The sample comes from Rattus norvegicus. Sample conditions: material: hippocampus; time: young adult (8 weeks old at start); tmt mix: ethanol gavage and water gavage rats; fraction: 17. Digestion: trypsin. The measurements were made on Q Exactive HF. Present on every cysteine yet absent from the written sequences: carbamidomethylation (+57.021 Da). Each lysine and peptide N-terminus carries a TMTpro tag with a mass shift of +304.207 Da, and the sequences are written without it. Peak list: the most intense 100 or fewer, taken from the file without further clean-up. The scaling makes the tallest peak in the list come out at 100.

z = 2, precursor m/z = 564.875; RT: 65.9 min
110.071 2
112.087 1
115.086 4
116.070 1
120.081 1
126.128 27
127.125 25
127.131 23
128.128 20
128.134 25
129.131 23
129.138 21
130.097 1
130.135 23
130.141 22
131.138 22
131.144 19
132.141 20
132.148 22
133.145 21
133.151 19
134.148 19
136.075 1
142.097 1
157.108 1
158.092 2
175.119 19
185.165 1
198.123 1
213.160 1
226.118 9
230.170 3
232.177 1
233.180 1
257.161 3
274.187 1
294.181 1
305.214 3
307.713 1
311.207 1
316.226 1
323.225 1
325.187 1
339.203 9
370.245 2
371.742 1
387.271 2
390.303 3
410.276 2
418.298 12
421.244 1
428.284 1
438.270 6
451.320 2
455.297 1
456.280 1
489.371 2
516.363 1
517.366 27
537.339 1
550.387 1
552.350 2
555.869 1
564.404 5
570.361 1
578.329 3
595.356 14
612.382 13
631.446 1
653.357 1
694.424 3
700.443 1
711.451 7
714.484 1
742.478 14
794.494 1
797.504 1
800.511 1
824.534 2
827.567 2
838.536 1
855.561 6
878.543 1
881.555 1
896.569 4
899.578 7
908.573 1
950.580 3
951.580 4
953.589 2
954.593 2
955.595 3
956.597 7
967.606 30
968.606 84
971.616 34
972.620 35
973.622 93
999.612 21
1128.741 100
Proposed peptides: {"LVPQLVR": "secure, 99%"}
Modified residues: only the fixed ones
Elemental formula: C46[13C]7H94N12[15N]2O12
Matched intensity: 61%
Cleavages seen: 5 of 6
Taxon: Rattus norvegicus
Peaks accounted for:
- R-NH3 immonium, 112.09
- tag reporter, 126.13
- tag reporter, 127.13
- tag reporter, 127.13
- tag reporter, 128.13
- tag reporter, 128.13
- tag reporter, 129.13
- tag reporter, 129.14
- tag reporter, 130.14
- tag reporter, 130.14
- tag reporter, 131.14
- tag reporter, 131.14
- tag reporter, 132.14
- tag reporter, 132.15
- tag reporter, 133.15
- tag reporter, 133.15
- tag reporter, 134.15
- y1-H2O, 157.11
- y1-NH3, 158.09
- y1, 175.12
- y2-NH3, 257.16
- y2, 274.19
- tag ion, 305.21
- VPQ internal, 325.19
- PQL internal, 339.20
- y3-NH3, 370.25
- y3, 387.27
- a1, 390.30
- b1, 418.30
- VPQL internal, 438.27
- a2, 489.37
- b2, 517.37
- p-H2O++, 555.87
- y5-NH3, 595.36
- y5, 612.38
- y6-NH3, 694.42
- y6, 711.45
- a4, 714.48
- b4, 742.48
- a5, 827.57
- b5-NH3, 838.54
- b5, 855.56
- p, 1128.74